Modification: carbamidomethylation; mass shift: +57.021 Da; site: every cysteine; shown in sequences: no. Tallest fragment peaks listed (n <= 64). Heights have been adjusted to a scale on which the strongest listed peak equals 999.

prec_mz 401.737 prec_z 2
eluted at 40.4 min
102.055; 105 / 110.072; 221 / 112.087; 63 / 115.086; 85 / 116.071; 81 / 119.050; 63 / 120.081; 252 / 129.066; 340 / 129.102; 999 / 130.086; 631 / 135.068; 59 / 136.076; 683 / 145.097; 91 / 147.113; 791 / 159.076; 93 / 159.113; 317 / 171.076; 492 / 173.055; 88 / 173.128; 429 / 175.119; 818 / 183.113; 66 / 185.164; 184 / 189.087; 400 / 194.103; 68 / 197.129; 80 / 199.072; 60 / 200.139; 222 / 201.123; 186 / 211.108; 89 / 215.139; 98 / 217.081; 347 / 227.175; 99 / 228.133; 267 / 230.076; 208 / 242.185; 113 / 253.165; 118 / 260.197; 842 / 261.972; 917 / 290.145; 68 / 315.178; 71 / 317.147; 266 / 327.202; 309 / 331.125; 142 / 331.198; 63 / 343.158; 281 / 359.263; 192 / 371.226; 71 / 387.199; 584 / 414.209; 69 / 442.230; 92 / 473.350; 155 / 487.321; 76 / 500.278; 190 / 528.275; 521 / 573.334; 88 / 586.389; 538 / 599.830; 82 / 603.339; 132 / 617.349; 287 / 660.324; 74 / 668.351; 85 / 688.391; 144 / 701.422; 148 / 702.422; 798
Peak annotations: 147.113 y1 +K, 260.197 y2 +L, 359.263 y3 +V, 586.389 y5 +NL, 701.422 y6 +D, 217.081 b2 +TD, 331.125 b3 +N, 129.102 y1-H2O, 130.086 y1-NH3, 242.185 y2-H2O, 199.072 b2-H2O, 189.087 a2, 327.202 internal-NLV, 343.158 internal-DNL, 442.230 internal-DNLV
Sequence: TDNLVLK
Posterior probability: 0.99
Formula: C35H63N9O12
Backbone bonds with an ion: 6 of 6
Measured neutral mass: 801.459 Da

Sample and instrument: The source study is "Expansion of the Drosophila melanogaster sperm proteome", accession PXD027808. The sample comes from Drosophila melanogaster. The sample: strain: w1118; material: sperm from seminal vesicles; time: 7 days old; medium: cornmeal medium. enzyme=trypsin. MS instrument: Q Exactive.